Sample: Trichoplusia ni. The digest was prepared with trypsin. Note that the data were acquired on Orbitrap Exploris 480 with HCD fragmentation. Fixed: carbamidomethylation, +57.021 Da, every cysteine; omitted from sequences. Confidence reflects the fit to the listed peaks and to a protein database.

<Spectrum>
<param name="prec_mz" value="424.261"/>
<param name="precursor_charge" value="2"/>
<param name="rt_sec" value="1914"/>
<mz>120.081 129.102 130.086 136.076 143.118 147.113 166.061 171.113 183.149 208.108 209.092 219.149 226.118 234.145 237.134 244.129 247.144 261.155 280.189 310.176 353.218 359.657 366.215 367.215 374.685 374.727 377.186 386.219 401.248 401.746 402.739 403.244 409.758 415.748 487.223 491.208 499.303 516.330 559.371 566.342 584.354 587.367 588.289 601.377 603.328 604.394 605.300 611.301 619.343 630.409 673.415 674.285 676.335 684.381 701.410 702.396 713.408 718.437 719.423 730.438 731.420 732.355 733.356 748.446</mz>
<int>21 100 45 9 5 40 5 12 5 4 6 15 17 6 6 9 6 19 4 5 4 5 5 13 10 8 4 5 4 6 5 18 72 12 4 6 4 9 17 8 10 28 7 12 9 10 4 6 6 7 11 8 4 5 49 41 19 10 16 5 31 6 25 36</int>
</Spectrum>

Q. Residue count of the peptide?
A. It has 7 residues.

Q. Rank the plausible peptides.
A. {"VFRLANK": "98%"}

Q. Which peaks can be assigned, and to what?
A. y1-H2O = 129.102, b6 = 701.410, y1-NH3 = 130.086, y1 = 147.113, y6 = 748.446, y6-NH3 = 731.420, b5 = 587.367, imm(F) = 120.081, y2 = 261.155, b3 = 403.244, a5 = 559.371, a2 = 219.149, p-NH3^2 = 415.748, y5 = 601.377, a6 = 673.415, y5-NH3 = 584.354, y2-NH3 = 244.129, b4 = 516.330, y6^2 = 374.727, b2 = 247.144, b3-NH3 = 386.219, b6-NH3 = 684.381, y6-NH3^2 = 366.215, b4-NH3 = 499.303

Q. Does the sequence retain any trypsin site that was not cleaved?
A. Cleavage was missed after R3, for a total of 1.